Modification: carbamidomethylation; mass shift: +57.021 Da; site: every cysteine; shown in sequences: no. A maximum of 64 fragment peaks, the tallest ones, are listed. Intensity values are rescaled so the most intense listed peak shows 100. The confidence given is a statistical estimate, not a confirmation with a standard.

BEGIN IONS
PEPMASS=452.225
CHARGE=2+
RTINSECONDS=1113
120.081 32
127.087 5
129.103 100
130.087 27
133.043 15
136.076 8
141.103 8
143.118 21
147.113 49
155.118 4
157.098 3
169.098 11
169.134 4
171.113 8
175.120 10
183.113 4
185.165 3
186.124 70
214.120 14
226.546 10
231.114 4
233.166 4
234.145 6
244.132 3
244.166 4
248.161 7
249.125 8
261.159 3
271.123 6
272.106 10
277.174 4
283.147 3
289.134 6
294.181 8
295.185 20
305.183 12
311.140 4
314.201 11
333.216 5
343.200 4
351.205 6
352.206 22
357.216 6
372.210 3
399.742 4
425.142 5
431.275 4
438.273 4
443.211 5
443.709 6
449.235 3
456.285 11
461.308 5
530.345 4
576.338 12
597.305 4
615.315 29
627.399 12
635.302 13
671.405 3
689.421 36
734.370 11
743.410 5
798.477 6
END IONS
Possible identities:
  CKYFGTK (0.99)
Mods: only the fixed ones
Bond coverage: 5 of 6
Protein match: UDP-N-acetylmuramoyl-tripeptide--D-alanyl-D-alanine ligase (Ferpe_0510, H9UAV5)
Organism: Fervidobacterium pennivorans
Precursor neutral mass: 902.435 Da
Residues the ladder does not order: Y3-F4
Peaks accounted for: 120.081 immonium F, 129.103 y1-H2O, 130.087 y1-NH3, 133.043 a1, 136.076 immonium Y, 147.113 y1, 248.161 y2, 271.123 b2-H2O, 272.106 b2-NH3, 289.134 b2, 305.183 y3, 372.210 y6++, 443.709 precursor-NH3++, 597.305 y5-H2O, 615.315 y5, 743.410 y6

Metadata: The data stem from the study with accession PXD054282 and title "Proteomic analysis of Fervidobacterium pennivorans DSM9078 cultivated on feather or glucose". Sample organism: Fervidobacterium pennivorans DSM 9078. Experimental condition: strain: DSM 9078; genome: CP003260. The proteins had been digested by trypsin. The spectra were recorded on Orbitrap Exploris 480.